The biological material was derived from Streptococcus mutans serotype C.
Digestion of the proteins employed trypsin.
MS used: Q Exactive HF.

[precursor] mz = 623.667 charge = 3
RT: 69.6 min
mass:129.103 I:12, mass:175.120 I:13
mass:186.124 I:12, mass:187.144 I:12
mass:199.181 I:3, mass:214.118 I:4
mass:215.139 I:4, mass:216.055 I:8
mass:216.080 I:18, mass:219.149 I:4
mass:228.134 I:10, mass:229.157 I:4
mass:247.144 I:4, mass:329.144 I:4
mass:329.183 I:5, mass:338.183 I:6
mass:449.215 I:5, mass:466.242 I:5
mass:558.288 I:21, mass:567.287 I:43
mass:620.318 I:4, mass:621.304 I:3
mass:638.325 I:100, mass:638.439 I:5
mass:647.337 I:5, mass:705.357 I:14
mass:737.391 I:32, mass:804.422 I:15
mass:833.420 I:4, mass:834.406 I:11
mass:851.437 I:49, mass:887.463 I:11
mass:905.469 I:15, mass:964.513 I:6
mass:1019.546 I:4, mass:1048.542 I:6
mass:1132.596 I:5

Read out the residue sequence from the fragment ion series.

The neutral mass of the precursor (m/z 623.667, 3+) is 1867.979 Da.

The y series is read from the C-terminus and starts from water plus a proton (19.018):
y1 175.120: +156.102 = R
y2 338.183: +163.063 = Y
y3 466.242: +128.059 = Q
y4 567.287: +101.045 = T
y5 638.325: +71.038 = A
y6 737.391: +99.066 = V
y7 851.437: +114.046 = N
y8 964.513: +113.076 = L/I
Step from the final y ion to the whole peptide (MH+): 904.47 = a gap of unknown composition

b series, read from the N-terminus, starting from a proton (1.007):
b ion 558.288: +557.281 = a gap of unknown composition
b ion 705.357: +147.069 = F
b ion 804.422: +99.065 = V
b ion 905.469: +101.047 = T
b ion 1132.596: +227.127 = a gap that could be A + R, or L/I + N, or Q + V

Reading, N- to C-terminus: [gap 557.281]FVTLNVATQYR (unresolved stretches are given as masses). Read L as L or I.

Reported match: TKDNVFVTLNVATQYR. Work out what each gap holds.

The gap of 557.281 is TKDNV, calculated 557.281.
Total: 1867.979 Da calculated, 1867.979 Da from the precursor.

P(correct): 98%
Peak labels:
ion	m/z
y1+	175.12
int(NV-CO)	186.12
int(TL-CO)	187.14
int(NV)	214.12
int(TL)	215.14
int(VF-CO)	219.15
int(LN)	228.13
int(VF)	247.14
int(DNV)	329.14
int(TLN)	329.18
y2+	338.18
y3-NH3+	449.22
y3+	466.24
b5+	558.29
y4+	567.29
y5-H2O+	620.32
y5-NH3+	621.30
y5+	638.33
b6+	705.36
y6+	737.39
b7+	804.42
y7-H2O+	833.42
y7-NH3+	834.41
y7+	851.44
b8-H2O+	887.46
b8+	905.47
y8+	964.51
y9-NH3+	1048.54
b10+	1132.60